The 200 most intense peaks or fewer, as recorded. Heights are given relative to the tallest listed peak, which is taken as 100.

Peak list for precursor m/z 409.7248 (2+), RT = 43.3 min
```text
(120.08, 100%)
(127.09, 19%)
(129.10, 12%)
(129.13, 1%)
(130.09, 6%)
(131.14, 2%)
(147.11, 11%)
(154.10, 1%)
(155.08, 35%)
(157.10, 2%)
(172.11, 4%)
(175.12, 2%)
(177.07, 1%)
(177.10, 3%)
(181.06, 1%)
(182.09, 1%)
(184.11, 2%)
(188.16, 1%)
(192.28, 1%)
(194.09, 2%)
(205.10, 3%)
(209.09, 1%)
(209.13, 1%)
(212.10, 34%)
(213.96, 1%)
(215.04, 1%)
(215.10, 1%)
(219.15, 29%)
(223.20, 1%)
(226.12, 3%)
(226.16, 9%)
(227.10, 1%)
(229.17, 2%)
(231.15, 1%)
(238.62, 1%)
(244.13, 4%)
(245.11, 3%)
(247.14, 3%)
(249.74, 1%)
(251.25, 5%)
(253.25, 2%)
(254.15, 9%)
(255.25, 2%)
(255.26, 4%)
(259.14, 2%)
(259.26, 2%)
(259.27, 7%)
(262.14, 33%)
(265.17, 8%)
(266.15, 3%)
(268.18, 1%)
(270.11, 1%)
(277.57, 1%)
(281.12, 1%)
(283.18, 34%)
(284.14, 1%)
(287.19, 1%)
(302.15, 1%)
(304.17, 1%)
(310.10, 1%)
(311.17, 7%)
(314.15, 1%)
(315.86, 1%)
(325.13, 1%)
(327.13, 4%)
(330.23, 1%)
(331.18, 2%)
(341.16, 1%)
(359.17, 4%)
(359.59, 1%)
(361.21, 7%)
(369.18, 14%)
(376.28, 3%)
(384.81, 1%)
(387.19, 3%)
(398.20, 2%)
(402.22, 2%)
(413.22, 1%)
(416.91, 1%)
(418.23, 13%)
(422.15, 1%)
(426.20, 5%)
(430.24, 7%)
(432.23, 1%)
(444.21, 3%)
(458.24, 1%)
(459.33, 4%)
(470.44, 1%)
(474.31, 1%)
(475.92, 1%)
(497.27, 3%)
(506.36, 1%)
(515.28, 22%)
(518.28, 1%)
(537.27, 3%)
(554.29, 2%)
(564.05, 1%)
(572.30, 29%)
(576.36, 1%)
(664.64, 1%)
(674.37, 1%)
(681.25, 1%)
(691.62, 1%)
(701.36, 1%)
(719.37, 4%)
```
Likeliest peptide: VFGPGVDK (near certain)
Chemical formula: C38H59N9O11
Calculated mass: 817.4334 Da
Precursor error: +2.0 ppm
Source protein: Calponin-homology (CH) domain-containing protein (MGAL_10B092334B, A0A8B6CEG0)
Residues: 1391-1398
Species: Mytilus galloprovincialis
Observed mass: 817.435 Da
Explained peaks:
m/z 120.08: immonium F
m/z 127.09: int(GP-CO)
m/z 129.10: y1-H2O
m/z 130.09: y1-NH3
m/z 147.11: y1
m/z 155.08: int(GP)
m/z 157.10: int(GV)
m/z 177.10: int(FG-CO)
m/z 205.10: int(FG)
m/z 212.10: int(GPG)
m/z 215.10: int(VD)
m/z 219.15: a2
m/z 244.13: y2-H2O
m/z 245.11: y2-NH3
m/z 247.14: b2
m/z 254.15: int(PGV)
m/z 262.14: y2
m/z 302.15: int(FGP)
m/z 304.17: b3
m/z 311.17: int(GPGV)
m/z 359.17: int(FGPG)
m/z 361.21: y3
m/z 369.18: int(PGVD)
m/z 418.23: y4
m/z 430.24: a5
m/z 458.24: b5
m/z 497.27: y5-H2O
m/z 515.28: y5
m/z 554.29: y6-H2O
m/z 572.30: y6
m/z 701.36: y7-H2O
m/z 719.37: y7

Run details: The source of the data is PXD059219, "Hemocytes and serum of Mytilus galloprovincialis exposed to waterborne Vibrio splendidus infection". The sample was sourced from Mytilus galloprovincialis. Mediterranean mussels were challenged with waterborne Vibrio splendidus for 24 hours and hemolymph proteomes were compared with unchallenged controls. Hemocytes and serum were analysed separately, each as a TMT 10-plex of 5 control and 5 infected pools, fractionated into 8 high-pH fractions. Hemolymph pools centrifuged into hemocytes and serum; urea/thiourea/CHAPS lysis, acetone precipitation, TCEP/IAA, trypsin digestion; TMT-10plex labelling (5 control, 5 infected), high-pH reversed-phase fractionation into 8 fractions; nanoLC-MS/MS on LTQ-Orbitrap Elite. Conditions of this sample: run type: fraction series; material: hemocytes; tmt mix: 5 control and 5 Vibrio splendidus infected pools; fraction: high pH fraction 2. Enzyme used for proteolysis: trypsin. Data were collected on LTQ Orbitrap Elite.